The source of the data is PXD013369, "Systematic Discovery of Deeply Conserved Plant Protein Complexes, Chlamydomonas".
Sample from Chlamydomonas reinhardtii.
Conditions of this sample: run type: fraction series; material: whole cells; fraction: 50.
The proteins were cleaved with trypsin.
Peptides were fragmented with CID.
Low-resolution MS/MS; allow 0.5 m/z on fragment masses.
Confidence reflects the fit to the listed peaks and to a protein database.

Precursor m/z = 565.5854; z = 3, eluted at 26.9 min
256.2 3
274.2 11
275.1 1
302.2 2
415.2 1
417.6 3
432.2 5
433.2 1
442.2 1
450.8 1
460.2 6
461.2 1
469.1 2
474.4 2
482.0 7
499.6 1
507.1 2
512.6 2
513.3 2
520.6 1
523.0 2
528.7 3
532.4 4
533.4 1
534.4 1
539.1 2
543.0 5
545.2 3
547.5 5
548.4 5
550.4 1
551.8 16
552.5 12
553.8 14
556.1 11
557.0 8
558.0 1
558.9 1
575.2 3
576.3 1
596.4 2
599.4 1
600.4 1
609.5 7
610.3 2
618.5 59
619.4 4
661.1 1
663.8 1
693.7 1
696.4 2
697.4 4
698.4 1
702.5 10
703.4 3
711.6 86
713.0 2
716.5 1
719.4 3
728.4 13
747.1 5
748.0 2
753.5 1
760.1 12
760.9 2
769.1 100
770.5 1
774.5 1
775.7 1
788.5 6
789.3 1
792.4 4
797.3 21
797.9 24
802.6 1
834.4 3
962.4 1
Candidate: TGDWN(deam)GTGAHTNFSTK [98%]
Elemental formula: C72H103N21O27
Theoretical neutral mass: 1693.7332 Da
Precursor mass error: +0.7 ppm
Explained intensity: 63%
Bonds covered: 9 of 15
Residues the ladder does not order: G8-A9, T11-K16
What each peak is: b3-H2O at 256.2, b3 at 274.2, b4 at 460.2, b4+i at 461.2, y9^2 at 482.0, y10^2 at 532.4, y11-H2O^2 at 551.8, b5 at 575.2, b5+i at 576.3, y12^2 at 618.5, y6 at 697.4, y6+i at 698.4, y13-H2O^2 at 702.5, y13^2 at 711.6, y14-H2O^2 at 760.1, y14^2 at 769.1, y15^2 at 797.3, y7 at 834.4